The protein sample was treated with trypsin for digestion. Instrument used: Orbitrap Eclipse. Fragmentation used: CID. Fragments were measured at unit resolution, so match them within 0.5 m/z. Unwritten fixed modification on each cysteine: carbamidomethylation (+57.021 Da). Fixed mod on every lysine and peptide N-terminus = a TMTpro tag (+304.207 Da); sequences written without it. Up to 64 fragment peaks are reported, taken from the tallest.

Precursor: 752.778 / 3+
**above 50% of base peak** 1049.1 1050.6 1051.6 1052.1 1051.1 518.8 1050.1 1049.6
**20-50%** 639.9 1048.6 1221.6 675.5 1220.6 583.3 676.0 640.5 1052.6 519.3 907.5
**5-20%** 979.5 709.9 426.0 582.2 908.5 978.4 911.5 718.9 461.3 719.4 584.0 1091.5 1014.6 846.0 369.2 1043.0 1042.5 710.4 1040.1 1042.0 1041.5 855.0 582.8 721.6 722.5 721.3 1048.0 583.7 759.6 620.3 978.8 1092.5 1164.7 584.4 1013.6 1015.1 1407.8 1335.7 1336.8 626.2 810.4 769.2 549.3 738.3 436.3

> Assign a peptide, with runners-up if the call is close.
KLADELASVTALFNR (99%)

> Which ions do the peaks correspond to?
y3 = 436.3, y4 = 549.3, y5 = 620.3, y6 = 721.6, y8 = 907.5, y9 = 978.4, y10 = 1091.5, y11 = 1220.6, y12 = 1335.7, b1(2+) = 369.2, b2(2+) = 426.0, b3(2+) = 461.3, b4(2+) = 518.8, b5(2+) = 583.3, b6(2+) = 639.9, b7(2+) = 675.5, b8(2+) = 718.9, b12(2+) = 911.5, b14(2+) = 1042.0, b9-H2O(2+) = 759.6, y8+i = 908.5, y10+i = 1092.5, y12+i = 1336.8

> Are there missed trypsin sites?
Count: 1. Location: after K1.

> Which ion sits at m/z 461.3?
Peak m/z 461.3 -> b3(2+): the first 3 residues (KLA), charge 2+.

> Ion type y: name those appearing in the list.
y3, y4, y5, y6, y8, y9, y10, y11 and y12.